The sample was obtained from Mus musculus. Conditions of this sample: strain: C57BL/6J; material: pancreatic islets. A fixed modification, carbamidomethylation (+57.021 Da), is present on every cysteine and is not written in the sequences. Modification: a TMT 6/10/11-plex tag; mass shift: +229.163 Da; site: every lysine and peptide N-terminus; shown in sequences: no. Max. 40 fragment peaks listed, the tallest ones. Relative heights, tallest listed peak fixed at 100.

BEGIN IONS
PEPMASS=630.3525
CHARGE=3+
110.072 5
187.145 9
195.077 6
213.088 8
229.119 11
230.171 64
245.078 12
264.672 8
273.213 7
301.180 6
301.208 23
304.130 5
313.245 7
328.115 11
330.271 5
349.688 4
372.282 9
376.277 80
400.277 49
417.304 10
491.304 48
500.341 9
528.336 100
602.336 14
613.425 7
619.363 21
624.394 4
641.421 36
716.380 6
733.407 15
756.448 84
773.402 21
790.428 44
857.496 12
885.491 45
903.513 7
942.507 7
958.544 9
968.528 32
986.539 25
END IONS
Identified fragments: int LN(deam) = 229.119, intact tag = 230.171, int N(deam)E = 245.078, a1 = 273.213, y3-18^2 = 301.180, b1 = 301.208, a2 = 372.282, y1 = 376.277, b2 = 400.277, y2 = 491.304, a3 = 500.341, b3 = 528.336, y3-17 = 602.336, a4 = 613.425, y3 = 619.363, b4-17 = 624.394, b4 = 641.421, y4-17 = 716.380, y4 = 733.407, b5 = 756.448, y5-17 = 773.402, y5 = 790.428, a6 = 857.496, b6 = 885.491, y6 = 903.513, a7 = 958.544, b7-18 = 968.528, b7 = 986.539
First choice: AVQLN(deam)ETLGNQDK (99%)
Modifications: deamidation on N5
Elemental formula: C75[13C]8H139N19[15N]2O28
Calculated monoisotopic mass: 1888.0308 Da
Explained intensity: 91%
Backbone bonds with an ion: 12 of 12
Order not fixed by the main ion series: none